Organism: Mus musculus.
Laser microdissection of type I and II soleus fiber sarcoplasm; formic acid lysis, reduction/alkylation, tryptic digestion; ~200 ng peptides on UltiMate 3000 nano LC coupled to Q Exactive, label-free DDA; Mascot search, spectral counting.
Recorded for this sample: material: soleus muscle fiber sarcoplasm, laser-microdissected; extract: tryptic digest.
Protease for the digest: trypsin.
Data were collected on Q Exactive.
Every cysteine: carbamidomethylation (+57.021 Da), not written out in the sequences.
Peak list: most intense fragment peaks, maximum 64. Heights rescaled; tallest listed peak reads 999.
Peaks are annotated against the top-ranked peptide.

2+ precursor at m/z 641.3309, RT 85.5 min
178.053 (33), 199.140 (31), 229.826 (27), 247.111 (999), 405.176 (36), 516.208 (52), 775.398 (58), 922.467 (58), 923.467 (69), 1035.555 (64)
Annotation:
m/z 922.467: y(9)
m/z 1035.555: y(10) +L
m/z 247.111: b(2) +VM[+15.9949]
Peptide call: VM[+15.9949]LASRSETSGK (0.60)
Observed mass: 1280.647 Da